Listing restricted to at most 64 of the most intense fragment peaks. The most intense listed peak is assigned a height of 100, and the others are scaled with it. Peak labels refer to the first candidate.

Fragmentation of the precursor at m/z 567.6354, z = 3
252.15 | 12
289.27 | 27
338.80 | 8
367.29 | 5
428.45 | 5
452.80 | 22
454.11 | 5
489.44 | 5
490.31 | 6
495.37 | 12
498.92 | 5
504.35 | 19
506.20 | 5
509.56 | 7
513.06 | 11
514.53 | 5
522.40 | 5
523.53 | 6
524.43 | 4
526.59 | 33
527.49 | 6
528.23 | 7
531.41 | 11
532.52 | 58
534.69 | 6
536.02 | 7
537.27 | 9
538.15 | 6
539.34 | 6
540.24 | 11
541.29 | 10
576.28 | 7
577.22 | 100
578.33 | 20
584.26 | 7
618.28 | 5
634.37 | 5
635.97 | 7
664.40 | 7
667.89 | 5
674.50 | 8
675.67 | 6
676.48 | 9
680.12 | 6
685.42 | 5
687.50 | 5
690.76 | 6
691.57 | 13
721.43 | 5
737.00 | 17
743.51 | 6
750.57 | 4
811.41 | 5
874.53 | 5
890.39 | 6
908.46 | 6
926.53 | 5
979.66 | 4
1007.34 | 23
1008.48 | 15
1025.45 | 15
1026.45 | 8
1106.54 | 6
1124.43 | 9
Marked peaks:
577.22  y5
532.52  y10++
289.27  y5++
578.33  y5 isotope
504.35  b10-H2O++
737.00  y14++
1025.45  b10
252.15  y2
513.06  b10++
676.48  y6
1124.43  b11
338.80  y6++
1026.45  b10 isotope
1106.54  b11-H2O
926.53  b9
667.89  b13++
367.29  y3
Top hit: EVLASHDSSVVPLDAR(+6)
Confidence: 0.99
Precursor mass error: +0.4 ppm | Matched intensity: 47% | Backbone bonds with an ion: 7 of 15 | Protein's organism: Homo sapiens | Stretches of unproven order: E1-V2, L3-H6, D7-S9, P12-L13, A15-R16

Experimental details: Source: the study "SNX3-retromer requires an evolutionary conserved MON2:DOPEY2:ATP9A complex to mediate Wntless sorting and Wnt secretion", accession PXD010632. organism=Homo sapiens. Sample conditions: strain: RPE-1; material: cell lysate; extract: GFP nanotrap immunoprecipitation; silac channels: GFP (light), GFP-SNX3 (medium), GFP-SNX12 (heavy). Proteins were subjected to digestion with trypsin. These are CID spectra acquired on LTQ Orbitrap Velos. Low-resolution MS/MS; allow 0.5 m/z on fragment masses.